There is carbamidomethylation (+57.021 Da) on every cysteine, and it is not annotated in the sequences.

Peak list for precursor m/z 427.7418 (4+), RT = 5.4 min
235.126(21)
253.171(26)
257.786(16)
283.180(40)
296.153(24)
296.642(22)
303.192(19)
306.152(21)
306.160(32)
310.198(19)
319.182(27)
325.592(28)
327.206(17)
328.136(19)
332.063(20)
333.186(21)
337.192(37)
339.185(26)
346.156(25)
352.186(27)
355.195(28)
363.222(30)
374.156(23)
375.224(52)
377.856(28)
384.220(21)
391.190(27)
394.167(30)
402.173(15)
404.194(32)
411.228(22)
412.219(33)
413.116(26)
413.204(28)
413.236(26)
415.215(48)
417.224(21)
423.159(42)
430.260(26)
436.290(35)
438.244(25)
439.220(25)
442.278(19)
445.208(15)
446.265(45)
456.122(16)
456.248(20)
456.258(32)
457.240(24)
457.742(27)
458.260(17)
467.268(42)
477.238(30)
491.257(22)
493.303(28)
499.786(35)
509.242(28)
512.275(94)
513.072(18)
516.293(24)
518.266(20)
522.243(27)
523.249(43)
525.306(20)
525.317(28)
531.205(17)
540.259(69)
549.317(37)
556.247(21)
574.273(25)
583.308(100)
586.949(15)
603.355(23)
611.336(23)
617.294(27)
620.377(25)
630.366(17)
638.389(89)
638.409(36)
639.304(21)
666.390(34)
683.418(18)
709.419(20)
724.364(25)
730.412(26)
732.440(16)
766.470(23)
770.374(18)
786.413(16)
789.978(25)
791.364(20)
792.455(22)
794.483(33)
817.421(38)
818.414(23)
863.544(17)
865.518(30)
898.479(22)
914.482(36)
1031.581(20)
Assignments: 375.224: y3, 512.275: y4, 583.308: y5, 817.421: y7, 914.482: y8, 457.742: y8^2, 456.258: b4, 666.390: b6, 794.483: b7, 446.265: b8^2, 352.186: y6-NH3^2, 337.192: b3-H2O, 438.244: b4-H2O, 439.220: b4-NH3, 327.206: a3
Likeliest peptide: RPTTPIKPPHAHVEK
Match probability: 90%
Elemental formula: C77H126N24O20
Calculated monoisotopic mass: 1706.9580 Da
Matched intensity: 22%

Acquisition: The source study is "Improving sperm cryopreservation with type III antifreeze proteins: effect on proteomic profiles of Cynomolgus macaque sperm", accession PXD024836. Sample conditions: organism: Macaca fascicularis; material: sperm. Protease used: trypsin. The mass spectrometer used for acquisition was timsTOF Pro.